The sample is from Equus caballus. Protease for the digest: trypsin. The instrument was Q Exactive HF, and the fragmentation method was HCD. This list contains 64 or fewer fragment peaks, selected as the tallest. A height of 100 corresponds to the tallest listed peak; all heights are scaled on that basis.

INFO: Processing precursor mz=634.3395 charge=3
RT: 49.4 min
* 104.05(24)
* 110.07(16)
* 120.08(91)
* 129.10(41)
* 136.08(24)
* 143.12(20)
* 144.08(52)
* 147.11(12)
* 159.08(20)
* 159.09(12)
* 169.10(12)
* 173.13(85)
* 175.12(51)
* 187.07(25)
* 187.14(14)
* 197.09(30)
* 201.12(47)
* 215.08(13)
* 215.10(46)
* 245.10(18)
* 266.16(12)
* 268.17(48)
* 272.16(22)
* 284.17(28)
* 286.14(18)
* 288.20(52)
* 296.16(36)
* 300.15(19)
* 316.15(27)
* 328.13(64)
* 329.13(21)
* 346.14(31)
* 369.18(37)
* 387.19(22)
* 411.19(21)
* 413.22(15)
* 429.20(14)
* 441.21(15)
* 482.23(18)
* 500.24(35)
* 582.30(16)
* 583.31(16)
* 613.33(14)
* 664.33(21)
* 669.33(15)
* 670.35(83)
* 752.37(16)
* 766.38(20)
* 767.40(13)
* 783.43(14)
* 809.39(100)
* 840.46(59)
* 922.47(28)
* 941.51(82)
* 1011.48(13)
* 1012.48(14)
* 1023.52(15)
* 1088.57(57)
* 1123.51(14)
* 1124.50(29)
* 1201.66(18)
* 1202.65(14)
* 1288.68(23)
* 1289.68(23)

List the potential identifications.
(+42.01)-ATVDALSLFTGLGLSEHK
Reliability: 0.99
Runners-up: none in contention

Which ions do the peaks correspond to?
110.07 (Imm-H); 120.08 (Imm-F); 129.10 (y1-18); 147.11 (y1); 197.09 (b2-18); 215.10 (b2); 266.16 (y2-18); 272.16 (int. ALS); 284.17 (y2); 286.14 (int. VDA); 296.16 (b3-18); 300.15 (int. DAL); 316.15 (int. TVD); 387.19 (int. TVDA); 411.19 (b4-18); 413.22 (y3); 429.20 (b4); 482.23 (b5-18); 500.24 (b5); 613.33 (b6); 670.35 (y6); 783.43 (y7); 840.46 (y8); 941.51 (y9); 1088.57 (y10); 1201.66 (y11); 1288.68 (b13); 1289.68 (b13 iso1)